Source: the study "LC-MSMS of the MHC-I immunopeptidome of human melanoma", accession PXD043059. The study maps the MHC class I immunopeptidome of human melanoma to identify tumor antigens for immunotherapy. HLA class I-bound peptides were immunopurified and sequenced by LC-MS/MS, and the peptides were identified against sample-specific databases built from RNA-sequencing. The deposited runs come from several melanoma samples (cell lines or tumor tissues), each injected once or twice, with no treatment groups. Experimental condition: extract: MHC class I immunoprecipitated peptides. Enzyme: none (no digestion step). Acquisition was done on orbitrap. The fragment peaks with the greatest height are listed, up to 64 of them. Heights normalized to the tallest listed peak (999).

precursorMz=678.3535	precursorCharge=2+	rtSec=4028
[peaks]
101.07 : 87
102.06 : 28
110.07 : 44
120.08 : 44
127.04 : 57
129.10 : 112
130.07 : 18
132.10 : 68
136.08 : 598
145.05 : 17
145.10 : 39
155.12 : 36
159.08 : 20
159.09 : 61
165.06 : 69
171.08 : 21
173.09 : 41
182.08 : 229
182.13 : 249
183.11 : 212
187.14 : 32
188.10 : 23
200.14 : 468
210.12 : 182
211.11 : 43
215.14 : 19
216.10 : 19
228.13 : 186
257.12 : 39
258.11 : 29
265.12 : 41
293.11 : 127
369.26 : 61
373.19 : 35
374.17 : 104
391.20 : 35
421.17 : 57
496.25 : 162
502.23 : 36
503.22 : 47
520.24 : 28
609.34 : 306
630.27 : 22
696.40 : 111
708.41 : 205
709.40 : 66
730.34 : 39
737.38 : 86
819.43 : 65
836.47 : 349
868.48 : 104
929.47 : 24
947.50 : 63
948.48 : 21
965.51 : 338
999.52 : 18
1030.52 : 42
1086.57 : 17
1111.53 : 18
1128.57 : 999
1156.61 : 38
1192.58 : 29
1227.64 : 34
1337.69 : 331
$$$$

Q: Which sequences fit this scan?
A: QVYEQVLRSAY
Confidence: almost certain, 99%

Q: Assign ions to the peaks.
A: a1 = 101.07 | imm(E) = 102.06 | imm(Y) = 136.08 | SA internal = 159.08 | y1 = 182.08 | a2 = 200.14 | b2-H2O = 210.12 | b2-NH3 = 211.11 | b2 = 228.13 | EQ internal = 258.11 | YE-CO internal = 265.12 | YE internal = 293.11 | VLR internal = 369.26 | b3-H2O = 373.19 | b3-NH3 = 374.17 | b3 = 391.20 | YEQ internal = 421.17 | y4 = 496.25 | b4-H2O = 502.23 | b4-NH3 = 503.22 | b4 = 520.24 | y5 = 609.34 | y6 = 708.41 | b6-NH3 = 730.34 | y7-NH3 = 819.43 | y7 = 836.47 | y8-H2O = 947.50 | y8-NH3 = 948.48 | y8 = 965.51 | b8-NH3 = 999.52 | b9-NH3 = 1086.57 | y9 = 1128.57 | b10-H2O = 1156.61 | y10 = 1227.64

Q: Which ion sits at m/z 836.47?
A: mz=836.47; ion=y7; description=the last 7 residues (QVLRSAY), charge 1+

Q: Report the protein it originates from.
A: Beta-1,4-galactosyltransferase 5 (B4GALT5, O43286), residues 63 to 73.